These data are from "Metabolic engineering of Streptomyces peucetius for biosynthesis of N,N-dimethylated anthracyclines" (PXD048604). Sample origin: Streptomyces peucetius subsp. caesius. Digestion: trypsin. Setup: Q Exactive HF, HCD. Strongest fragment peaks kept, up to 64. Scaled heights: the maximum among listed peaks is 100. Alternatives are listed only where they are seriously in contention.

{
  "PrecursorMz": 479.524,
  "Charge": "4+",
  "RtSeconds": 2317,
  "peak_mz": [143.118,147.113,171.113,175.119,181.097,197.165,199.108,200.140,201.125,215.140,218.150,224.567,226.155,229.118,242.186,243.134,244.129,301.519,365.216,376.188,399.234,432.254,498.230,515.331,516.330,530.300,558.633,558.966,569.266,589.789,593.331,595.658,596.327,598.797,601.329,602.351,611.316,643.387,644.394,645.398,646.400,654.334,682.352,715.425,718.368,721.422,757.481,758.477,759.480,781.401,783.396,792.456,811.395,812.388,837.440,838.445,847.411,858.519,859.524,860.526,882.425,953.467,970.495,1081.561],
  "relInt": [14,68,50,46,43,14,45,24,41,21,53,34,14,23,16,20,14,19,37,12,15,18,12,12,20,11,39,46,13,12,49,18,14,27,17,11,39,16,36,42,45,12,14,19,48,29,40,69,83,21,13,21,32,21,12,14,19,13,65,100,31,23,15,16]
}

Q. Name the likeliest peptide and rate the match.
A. IKIERPDAEAAKDIFAK
Probability: 99%

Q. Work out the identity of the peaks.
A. 147.113 is y1+; 218.150 is y2+; 365.216 is y3+; 593.331 is y5+; 721.422 is y6+; 792.456 is y7+; 432.254 is y8++; 837.440 is y15++; 558.633 is y15+++; 601.329 is y16+++; 242.186 is b2+; 200.140 is y2-H2O+; 201.125 is y2-NH3+; 376.188 is internal DIF; 399.234 is internal IER; 498.230 is internal ERPD; 558.966 is y15+++ 13C

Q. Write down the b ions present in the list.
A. b2.

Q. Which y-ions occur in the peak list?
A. y1, y2, y3, y5, y6, y7, y8, y15 and y16.

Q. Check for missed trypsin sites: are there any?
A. Uncut after K2 and K12; total 2.